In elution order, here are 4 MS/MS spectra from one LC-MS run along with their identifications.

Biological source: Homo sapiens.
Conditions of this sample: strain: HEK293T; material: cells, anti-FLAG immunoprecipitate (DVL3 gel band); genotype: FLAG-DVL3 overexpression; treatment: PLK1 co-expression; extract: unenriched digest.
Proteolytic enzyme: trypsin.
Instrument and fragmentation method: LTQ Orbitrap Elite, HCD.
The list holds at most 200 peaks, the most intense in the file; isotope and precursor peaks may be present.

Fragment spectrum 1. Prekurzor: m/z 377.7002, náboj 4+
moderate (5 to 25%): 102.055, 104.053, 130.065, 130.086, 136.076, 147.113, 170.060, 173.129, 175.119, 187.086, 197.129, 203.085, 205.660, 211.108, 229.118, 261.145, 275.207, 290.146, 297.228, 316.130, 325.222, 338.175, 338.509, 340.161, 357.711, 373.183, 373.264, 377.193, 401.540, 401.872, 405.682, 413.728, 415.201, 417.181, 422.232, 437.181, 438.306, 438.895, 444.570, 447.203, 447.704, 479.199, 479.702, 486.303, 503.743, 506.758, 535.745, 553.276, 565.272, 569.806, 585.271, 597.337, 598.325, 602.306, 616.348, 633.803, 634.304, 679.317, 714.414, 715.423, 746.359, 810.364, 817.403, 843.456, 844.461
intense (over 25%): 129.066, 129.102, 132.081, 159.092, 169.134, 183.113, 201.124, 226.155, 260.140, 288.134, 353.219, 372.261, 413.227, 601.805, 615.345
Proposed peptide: IKPVLM[Oxidation]MNKM[Oxidation]DR
Posterior probability: 90%
Alternatives: none
Calculated mass: 1506.7721 Da
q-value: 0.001
Annotated peaks: imm M (104.05) | y1 (175.12) | y2 (290.15) | y5(2+) (340.16) | y3-64 (373.18) | y6(2+) (405.68) | y3 (437.18) | b4 (438.31) | y7-64(2+) (447.20) | y7-64(2+) isotope (447.70) | y7(2+) (479.20) | y7(2+) isotope (479.70) | y8-64(2+) (503.74) | y8(2+) (535.75) | y9-64(2+) (553.28) | y4 (565.27) | y9(2+) (585.27) | y10-64(2+) (601.81) | y10-64(2+) isotope (602.31) | y10(2+) (633.80) | y10(2+) isotope (634.30) | y5 (679.32) | y6-64 (746.36) | y6 (810.36)

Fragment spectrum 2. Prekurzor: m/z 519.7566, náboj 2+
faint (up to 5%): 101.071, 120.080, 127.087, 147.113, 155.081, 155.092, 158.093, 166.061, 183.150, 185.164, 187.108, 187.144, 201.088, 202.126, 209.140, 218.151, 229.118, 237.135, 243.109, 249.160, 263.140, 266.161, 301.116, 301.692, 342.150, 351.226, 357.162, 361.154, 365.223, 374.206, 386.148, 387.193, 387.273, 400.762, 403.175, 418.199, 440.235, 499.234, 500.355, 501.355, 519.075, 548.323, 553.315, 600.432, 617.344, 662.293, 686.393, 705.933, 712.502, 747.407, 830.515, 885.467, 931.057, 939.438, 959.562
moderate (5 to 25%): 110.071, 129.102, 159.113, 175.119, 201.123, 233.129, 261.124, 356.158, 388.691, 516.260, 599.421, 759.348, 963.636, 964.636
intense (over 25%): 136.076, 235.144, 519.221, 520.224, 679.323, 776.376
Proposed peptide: VYPYLC[+125.0477]R
Posterior probability: 90%
Alternatives: none
Annotated peaks: imm Y (136.08) | y1-17 (158.09) | y1 (175.12) | internal-YP-28 (233.13) | a2 (235.14) | internal-YP (261.12) | b2 (263.14) | internal-LC[+125.0477] (342.15) | internal-PYL (374.21) | y2-17 (386.15) | y5(2+) (388.69) | y2 (403.18) | y3-17 (499.23) | y3 (516.26) | y4-17 (662.29) | y4 (679.32) | y5-17 (759.35) | y5 (776.38) | y6 (939.44)

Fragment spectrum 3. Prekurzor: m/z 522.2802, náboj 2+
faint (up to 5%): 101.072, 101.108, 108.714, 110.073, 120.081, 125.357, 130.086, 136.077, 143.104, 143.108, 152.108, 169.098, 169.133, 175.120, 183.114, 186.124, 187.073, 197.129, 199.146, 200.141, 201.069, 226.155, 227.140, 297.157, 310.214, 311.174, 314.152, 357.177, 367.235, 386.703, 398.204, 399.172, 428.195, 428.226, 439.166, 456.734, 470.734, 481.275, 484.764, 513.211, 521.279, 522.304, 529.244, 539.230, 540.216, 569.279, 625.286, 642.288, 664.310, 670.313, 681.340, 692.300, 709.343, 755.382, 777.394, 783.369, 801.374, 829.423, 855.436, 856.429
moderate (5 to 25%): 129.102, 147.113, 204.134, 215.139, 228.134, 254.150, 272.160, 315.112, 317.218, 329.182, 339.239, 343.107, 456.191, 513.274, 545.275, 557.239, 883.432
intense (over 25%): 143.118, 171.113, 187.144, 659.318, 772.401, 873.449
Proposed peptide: GLTLNC[+125.0477]LGK
Posterior probability: 90%
Alternatives: none
Annotated peaks: imm K (101.11) | y1-18 (129.10) | y1-17 (130.09) | a2 (143.12) | y1 (147.11) | b2 (171.11) | y2-18 (186.12) | internal-LT-28 (187.14) | internal-LT-18 (197.13) | internal-LN-28 (200.14) | y2 (204.13) | internal-LT (215.14) | internal-LN (228.13) | b3-18 (254.15) | b3 (272.16) | internal-NC[+125.0477]-28 (315.11) | y3 (317.22) | internal-TLN (329.18) | internal-NC[+125.0477] (343.11) | b4-18 (367.24) | y6(2+) (386.70) | internal-C[+125.0477]LG (399.17) | y7-18(2+) (428.23) | internal-LNC[+125.0477] (456.19) | b5-18 (481.28) | y8-18(2+) (484.76) | internal-NC[+125.0477]LG (513.21) | p-18(2+) (513.27) | y4 (545.28) | internal-TLNC[+125.0477] (557.24) | internal-LNC[+125.0477]L (569.28) | y5-17 (642.29) | y5 (659.32) | y6-17 (755.38) | y6 (772.40) | y7-18 (855.44) | y7-17 (856.43) | y7 (873.45)

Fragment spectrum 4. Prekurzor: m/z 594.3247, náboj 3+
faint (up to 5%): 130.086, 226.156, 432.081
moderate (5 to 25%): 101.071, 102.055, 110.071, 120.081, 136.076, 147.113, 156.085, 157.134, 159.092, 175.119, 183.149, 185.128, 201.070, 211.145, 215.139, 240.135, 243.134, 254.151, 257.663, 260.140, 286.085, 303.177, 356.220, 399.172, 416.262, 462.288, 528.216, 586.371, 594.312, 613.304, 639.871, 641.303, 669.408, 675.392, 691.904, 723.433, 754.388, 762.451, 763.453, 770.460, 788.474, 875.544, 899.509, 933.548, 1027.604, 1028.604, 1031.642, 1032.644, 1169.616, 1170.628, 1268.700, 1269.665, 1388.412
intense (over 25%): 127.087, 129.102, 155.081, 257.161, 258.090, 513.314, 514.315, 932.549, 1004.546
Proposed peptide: GC[+125.0477]LELIKETGVPIAGR
Posterior probability: 90%
Alternatives: none
Annotated peaks: imm E (102.06) | y1 (175.12) | internal-GVP (254.15) | y5(2+) (257.16) | y5(2+) isotope (257.66) | a2 (258.09) | b2 (286.09) | y3 (303.18) | internal-LEL (356.22) | b3 (399.17) | y4 (416.26) | y5 (513.31) | y5 isotope (514.32) | b4 (528.22) | a5 (613.30) | b5 (641.30) | y7 (669.41) | y13(2+) (691.90) | b6 (754.39) | y8 (770.46) | y9 (899.51) | y10 (1027.60) | y10 isotope (1028.60) | b10 (1169.62) | b10 isotope (1170.63)